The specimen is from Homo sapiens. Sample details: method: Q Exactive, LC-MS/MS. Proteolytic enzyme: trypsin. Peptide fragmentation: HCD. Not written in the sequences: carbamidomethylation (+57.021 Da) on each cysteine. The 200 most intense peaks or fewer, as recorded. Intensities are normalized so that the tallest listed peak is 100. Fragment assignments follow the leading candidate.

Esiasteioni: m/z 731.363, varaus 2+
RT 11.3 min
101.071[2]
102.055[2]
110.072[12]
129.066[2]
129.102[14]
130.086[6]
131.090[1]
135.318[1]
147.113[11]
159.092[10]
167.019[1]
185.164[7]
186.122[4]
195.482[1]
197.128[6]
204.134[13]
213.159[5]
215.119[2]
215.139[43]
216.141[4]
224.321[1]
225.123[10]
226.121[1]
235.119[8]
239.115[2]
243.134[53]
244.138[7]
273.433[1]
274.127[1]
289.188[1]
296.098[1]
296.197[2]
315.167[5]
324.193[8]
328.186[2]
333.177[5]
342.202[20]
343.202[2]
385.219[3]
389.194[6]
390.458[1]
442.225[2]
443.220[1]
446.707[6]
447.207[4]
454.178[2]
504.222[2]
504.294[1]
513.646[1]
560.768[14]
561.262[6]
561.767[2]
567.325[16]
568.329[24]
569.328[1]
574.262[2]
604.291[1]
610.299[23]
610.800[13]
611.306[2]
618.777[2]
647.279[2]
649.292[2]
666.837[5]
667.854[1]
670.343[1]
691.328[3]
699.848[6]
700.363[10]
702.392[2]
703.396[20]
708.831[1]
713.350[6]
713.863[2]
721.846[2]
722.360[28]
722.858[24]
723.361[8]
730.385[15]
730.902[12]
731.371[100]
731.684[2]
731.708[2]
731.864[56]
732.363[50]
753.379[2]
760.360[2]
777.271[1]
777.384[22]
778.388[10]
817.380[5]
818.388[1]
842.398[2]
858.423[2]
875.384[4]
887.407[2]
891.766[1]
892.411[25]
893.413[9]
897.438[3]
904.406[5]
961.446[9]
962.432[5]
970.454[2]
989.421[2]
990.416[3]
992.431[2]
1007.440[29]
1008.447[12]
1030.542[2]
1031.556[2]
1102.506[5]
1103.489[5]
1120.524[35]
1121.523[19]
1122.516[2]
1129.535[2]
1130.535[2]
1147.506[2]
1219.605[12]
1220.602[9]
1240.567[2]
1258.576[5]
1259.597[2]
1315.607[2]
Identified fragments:
mz,ion
102.06,a_1
129.10,y_1-H2O
130.09,y_1-NH3
131.09,y_1-NH3 M+1
147.11,y_1
185.16,internal LV-CO
186.12,y_2-H2O
204.13,y_2
213.16,internal LV
215.14,a_2
216.14,a_2 M+1
225.12,b_2-H2O
243.13,b_2
244.14,b_2 M+1
315.17,y_3-H2O
324.19,b_3-H2O
328.19,internal VLD
333.18,y_3
342.20,b_3
343.20,b_3 M+1
389.19,y_7(2+)
446.71,y_8(2+)
447.21,y_8(2+) M+1
504.22,y_9(2+)
560.77,y_10(2+)
610.30,y_11(2+)
610.80,y_11(2+) M+1
611.31,y_11(2+) M+2
666.84,y_12(2+)
722.36,precursor-H2O(2+)
722.86,precursor-H2O(2+) M+1
723.36,precursor-H2O(2+) M+2
760.36,y_7-NH3
777.38,y_7
778.39,y_7 M+1
875.38,y_8-NH3
892.41,y_8
893.41,y_8 M+1
989.42,y_9-H2O
990.42,y_9-NH3
1007.44,y_9
1008.45,y_9 M+1
1102.51,y_10-H2O
1103.49,y_10-NH3
1120.52,y_10
1121.52,y_10 M+1
1129.54,b_10
1130.54,b_10 M+1
1219.61,y_11
1220.60,y_11 M+1
1240.57,b_11-H2O
1258.58,b_11
1315.61,b_12
Hits:
1) ELVLDN[Deamidated]SRSNEGK - 98%
Modified residues: deamidation on N6
Molecular formula: C59H100N18O25
Cleavages seen: 9 of 12
Protein match: Acidic leucine-rich nuclear phosphoprotein 32 family member A (ANP32A, P39687)
Protein positions: 21-33
Measured neutral mass: 1460.711 Da